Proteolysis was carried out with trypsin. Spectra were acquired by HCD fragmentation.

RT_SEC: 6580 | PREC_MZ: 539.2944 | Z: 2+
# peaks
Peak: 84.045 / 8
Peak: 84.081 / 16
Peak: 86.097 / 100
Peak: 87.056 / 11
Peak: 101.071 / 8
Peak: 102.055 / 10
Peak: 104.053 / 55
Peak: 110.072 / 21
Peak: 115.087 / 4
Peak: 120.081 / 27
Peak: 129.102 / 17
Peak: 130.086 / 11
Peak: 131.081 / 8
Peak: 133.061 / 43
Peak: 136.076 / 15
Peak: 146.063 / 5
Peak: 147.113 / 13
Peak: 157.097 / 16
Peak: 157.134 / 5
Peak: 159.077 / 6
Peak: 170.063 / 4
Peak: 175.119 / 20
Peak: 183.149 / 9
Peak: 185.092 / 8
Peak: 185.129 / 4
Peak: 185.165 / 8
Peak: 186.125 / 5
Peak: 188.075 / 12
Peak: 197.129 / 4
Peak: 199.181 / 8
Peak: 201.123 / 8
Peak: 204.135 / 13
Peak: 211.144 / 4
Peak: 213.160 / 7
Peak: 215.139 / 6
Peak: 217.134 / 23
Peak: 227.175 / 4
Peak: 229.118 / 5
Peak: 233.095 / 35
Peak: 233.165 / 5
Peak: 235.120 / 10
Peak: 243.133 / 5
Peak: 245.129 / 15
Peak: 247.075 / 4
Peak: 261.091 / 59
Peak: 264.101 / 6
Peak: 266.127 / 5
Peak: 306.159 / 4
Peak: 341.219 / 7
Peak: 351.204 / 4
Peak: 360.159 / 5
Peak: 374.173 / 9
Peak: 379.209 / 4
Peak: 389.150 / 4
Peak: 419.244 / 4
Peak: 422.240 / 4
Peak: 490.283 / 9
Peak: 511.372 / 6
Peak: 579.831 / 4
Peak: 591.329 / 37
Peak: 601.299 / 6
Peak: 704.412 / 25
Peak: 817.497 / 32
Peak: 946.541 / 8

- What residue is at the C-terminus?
  R = arginine.

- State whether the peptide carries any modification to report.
  Modifications to report: none.

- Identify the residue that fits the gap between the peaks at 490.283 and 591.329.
  Subtraction gives 101.046, which matches the residue mass of threonine (T) (101.048).

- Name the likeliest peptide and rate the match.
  {"MELLTALMR": 0.99}

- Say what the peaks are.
  84.045 imm(E-H2O); 86.097 imm(L/I); 102.055 imm(E); 104.053 imm(M); 157.134 int(AL-CO); 175.119 y(1); 185.129 int(AL); 197.129 int(LT-H2O); 199.181 int(LL-CO); 215.139 int(LT); 227.175 int(LL); 233.095 a(2); 243.133 int(EL); 261.091 b(2); 306.159 y(2); 374.173 b(3); 419.244 y(3); 490.283 y(4); 591.329 y(5); 704.412 y(6); 817.497 y(7); 946.541 y(8)

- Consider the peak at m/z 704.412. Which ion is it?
  Assignment for m/z 704.412: y(6), i.e. the last 6 residues (LTALMR), charge 1+.

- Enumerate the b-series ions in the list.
  b2 and b3.